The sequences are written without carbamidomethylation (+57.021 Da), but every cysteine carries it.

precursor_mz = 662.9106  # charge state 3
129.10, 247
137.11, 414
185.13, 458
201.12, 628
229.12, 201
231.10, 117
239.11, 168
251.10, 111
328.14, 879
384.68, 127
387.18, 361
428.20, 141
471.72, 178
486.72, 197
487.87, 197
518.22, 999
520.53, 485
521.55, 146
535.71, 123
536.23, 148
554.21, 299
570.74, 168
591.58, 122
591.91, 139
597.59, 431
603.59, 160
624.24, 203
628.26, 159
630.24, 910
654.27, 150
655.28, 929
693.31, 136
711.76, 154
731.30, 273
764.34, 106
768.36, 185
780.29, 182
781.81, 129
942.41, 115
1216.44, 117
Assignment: DLTHS[+79.9663]DS[+79.9663]ESSLHMSDR[+10.0083] [near certain]
Modifications: phosphorylation on S5, phosphorylation on S7 and a heavy SILAC label on R16; Formula: C65[13C]6H115N19[15N]4O37P2S; Calculated mass: 1985.7103 Da; Explained intensity: 61%; Backbone bonds with an ion: 9 of 15; From protein: Stromal interaction molecule 1 (STIM1, Q13586); Species: Homo sapiens; Order not shown by the fragments: D1-L2, T3-S7, S14-D15
Peak labels: [(185.13, "y1"), (201.12, "a2"), (229.12, "b2"), (239.11, "int TH"), (251.10, "y4-NH3++"), (328.14, "y5++"), (384.68, "y6++"), (387.18, "y3"), (428.20, "y7++"), (471.72, "y8++"), (518.22, "y4"), (536.23, "y9++"), (570.74, "y10-H3PO4++"), (628.26, "y11-H3PO4++"), (630.24, "precursor-H3PO4+++"), (655.28, "y5"), (711.76, "y12-H3PO4++"), (768.36, "y6")]

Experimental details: Sample origin: Homo sapiens. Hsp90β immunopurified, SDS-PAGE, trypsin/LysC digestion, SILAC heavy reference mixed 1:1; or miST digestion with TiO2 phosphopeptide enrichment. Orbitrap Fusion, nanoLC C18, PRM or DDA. Spectra were acquired on Orbitrap Fusion.